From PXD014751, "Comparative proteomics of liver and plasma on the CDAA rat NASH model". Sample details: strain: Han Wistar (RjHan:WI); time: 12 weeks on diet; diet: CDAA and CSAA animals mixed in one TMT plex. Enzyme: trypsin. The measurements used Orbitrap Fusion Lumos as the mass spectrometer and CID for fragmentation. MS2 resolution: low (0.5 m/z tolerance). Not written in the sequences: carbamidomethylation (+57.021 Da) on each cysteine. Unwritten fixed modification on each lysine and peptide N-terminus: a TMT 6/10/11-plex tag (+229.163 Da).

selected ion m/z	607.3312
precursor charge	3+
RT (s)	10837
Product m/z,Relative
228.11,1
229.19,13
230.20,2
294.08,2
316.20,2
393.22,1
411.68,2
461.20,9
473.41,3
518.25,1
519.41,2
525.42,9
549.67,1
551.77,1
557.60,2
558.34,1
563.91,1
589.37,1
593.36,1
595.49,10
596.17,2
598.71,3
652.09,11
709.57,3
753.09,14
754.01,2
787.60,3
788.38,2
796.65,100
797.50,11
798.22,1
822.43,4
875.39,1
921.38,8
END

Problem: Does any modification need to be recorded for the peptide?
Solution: No.

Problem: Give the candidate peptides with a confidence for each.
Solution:
1. FDPENIKDSSPL (prob. 99%)

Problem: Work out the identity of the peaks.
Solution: 229.19 y2 +PL | 316.20 y3 +S | 473.41 b6²⁺ | 652.09 b7²⁺ +K | 709.57 b8²⁺ +D | 753.09 b9²⁺ +S | 796.65 b10²⁺ +S | 787.60 b10-H2O²⁺

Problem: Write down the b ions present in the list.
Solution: b6, b7, b8, b9 and b10.

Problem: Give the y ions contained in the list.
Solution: y2 and y3.

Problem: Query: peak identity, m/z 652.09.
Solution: Peak m/z 652.09 -> b7²⁺: the first 7 residues (FDPENIK), charge 2+.